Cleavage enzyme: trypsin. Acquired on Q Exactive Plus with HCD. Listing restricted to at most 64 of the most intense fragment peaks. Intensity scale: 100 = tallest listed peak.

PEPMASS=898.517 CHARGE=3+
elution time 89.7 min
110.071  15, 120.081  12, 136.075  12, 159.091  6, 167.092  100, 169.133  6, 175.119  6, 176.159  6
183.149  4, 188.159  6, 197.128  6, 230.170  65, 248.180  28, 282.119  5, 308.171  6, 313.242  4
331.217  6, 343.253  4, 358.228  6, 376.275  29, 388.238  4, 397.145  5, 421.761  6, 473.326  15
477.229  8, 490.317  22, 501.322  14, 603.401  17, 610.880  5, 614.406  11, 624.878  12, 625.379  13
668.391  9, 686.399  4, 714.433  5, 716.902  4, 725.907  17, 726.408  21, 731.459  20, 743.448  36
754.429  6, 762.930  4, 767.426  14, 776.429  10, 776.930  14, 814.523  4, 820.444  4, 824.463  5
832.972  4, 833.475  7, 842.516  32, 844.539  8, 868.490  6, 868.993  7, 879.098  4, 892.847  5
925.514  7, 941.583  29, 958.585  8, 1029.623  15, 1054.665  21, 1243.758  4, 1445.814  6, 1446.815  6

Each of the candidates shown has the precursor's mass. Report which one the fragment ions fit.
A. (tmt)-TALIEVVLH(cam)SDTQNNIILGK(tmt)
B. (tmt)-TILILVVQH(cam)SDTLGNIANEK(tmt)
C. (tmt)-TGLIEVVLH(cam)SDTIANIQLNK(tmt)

Selected: C, (tmt)-TGLIEVVLH(cam)SDTIANIQLNK(tmt). Compare the matched b and y ions: 2 for A, 2 for B and 25 for C.

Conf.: highly likely, 90%
Fragment annotation: 376.28 y1 | 490.32 y2 | 603.40 y3 | 731.46 y4 | 844.54 y5 | 958.59 y6 | 1029.62 y7 | 1243.76 y9 | 1445.81 y11 | 820.44 y12^2+ | 331.22 b1 | 388.24 b2 | 501.32 b3 | 614.41 b4 | 743.45 b5 | 842.52 b6 | 941.58 b7 | 1054.67 b8 | 624.88 b9^2+ | 668.39 b10^2+ | 725.91 b11^2+ | 776.43 b12^2+ | 832.97 b13^2+ | 868.49 b14^2+ | 925.51 b15^2+ | 714.43 y4-NH3 | 716.90 b11-H2O^2+ | 767.43 b12-H2O^2+ | 473.33 a3 | 814.52 a6 | 892.85 p-NH3^3+ | 282.12 int H(cam)S | 308.17 int LH(cam) | 397.15 int H(cam)SD | 110.07 H immonium | 230.17 cleaved tag | 625.38 b9^2+ isotope | 726.41 b11^2+ isotope | 776.93 b12^2+ isotope | 833.48 b13^2+ isotope | 868.99 b14^2+ isotope | 1446.82 y11 isotope